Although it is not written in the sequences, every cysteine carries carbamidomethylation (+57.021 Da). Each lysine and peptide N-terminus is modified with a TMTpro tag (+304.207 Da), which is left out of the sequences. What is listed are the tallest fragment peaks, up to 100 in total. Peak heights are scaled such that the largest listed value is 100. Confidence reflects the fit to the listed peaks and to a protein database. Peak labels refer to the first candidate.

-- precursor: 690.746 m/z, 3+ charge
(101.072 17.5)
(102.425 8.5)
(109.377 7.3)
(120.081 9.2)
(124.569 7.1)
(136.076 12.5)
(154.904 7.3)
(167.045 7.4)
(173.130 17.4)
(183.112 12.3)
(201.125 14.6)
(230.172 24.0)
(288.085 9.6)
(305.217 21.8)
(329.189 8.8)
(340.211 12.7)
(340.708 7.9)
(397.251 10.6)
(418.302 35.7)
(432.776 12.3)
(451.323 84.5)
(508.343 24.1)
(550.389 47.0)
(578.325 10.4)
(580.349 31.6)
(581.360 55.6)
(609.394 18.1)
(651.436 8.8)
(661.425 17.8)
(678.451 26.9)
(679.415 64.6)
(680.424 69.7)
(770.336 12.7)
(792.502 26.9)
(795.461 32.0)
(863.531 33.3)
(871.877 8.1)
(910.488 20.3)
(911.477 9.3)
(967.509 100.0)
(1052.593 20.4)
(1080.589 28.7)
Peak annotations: 451.32 is y1, 680.42 is y4, 679.42 is b3, 863.53 is b5, 795.46 is y5, 580.35 is b2, 792.50 is b4, 508.34 is y2, 305.22 is cleaved tag, 609.39 is y3, 101.07 is immonium Q, 120.08 is immonium F
Hits:
1. FQVIAIEGLDATGK (0.99)
Modified residues: only the fixed ones; Chemical formula: C82[13C]14H158N18[15N]4O27; Calculated monoisotopic mass: 2069.2018 Da; Explained intensity: 43%; Protein: UMP-CMP kinase 2, mitochondrial (Cmpk2, Q3U5Q7); Position in protein: 252-265; Residues the ladder does not order: F1-Q2, I6-L9

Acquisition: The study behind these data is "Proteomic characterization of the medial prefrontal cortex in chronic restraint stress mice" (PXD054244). In terms of species, the sample is from Mus musculus. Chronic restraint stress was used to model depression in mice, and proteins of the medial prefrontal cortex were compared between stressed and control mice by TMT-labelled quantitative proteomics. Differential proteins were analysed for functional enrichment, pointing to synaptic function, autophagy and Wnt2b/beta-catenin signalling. The sample: material: medial prefrontal cortex. The digesting enzyme was trypsin. These spectra were measured on Orbitrap Fusion Lumos.